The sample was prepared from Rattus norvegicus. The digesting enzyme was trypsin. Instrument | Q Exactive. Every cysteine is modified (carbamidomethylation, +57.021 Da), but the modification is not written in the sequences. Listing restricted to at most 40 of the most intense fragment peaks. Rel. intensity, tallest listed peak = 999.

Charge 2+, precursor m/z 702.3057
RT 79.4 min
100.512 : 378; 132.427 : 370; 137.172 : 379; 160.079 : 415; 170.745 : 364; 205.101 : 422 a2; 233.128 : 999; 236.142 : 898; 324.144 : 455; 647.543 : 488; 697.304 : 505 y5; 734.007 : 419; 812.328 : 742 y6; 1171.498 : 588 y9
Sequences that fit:
* MTPYVDCYAQR: 90%
Molecular formula: C60H90N16O19S2
Theoretical neutral mass: 1402.6010 Da
Intensity explained: 30%
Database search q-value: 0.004
From protein: Cytochrome c oxidase subunit 4 isoform 2, mitochondrial (Cox4i2, Q91Y94)
Protein positions: 35-45
Taxon: Rattus norvegicus
Neutral mass: 1402.597 Da
Order not fixed by the main ion series: M1-T2, P3-V5, C7-R11